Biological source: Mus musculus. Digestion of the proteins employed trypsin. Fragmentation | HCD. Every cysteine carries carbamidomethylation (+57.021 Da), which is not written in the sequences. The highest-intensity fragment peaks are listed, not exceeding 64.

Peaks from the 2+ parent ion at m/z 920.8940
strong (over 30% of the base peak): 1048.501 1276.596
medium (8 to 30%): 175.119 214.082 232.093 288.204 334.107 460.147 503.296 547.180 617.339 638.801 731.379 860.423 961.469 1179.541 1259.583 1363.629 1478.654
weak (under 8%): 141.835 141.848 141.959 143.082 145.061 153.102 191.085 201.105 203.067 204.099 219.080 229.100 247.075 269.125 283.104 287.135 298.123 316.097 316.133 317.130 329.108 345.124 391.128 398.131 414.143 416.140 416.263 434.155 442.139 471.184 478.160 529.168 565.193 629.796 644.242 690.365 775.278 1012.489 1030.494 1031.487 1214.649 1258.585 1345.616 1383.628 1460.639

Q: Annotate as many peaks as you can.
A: 175.119: y1 | 288.204: y2 | 416.263: y3 | 503.296: y4 | 617.339: y5 | 731.379: y6 | 860.423: y7 | 961.469: y8 | 1048.501: y9 | 1179.541: y10 | 1276.596: y11 | 638.801: y11 2+ | 1363.629: y12 | 1478.654: y13 | 145.061: b2 | 232.093: b3 | 478.160: b5 | 565.193: b6 | 1030.494: y9-H2O | 1258.585: y11-H2O | 629.796: y11-H2O 2+ | 1345.616: y12-H2O | 1460.639: y13-H2O | 214.082: b3-H2O | 345.124: b4-H2O | 460.147: b5-H2O | 547.180: b6-H2O | 775.278: b8-H2O | 204.099: a3 | 191.085: internal-SM-CO | 201.105: internal-PM-CO | 203.067: internal-DS | 219.080: internal-SM | 229.100: internal-PM | 247.075: internal-MD | 298.123: internal-SPM-H2O | 316.097: internal-SMD-H2O | 316.133: internal-SPM | 334.107: internal-SMD | 391.128: internal-GSMD

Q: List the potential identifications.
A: SGSMDSPMSTENNSQLR (99%)

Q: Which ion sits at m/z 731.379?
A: Ion: y6. m/z: 731.379. Corresponds to the last 6 residues (NNSQLR), charge 1+.

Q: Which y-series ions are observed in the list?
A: y1, y2, y3, y4, y5, y6, y7, y8, y9, y10, y11, y12 and y13.

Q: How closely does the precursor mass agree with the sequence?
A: m/z calculated: 920.8936. Resulting error: +0.4 ppm.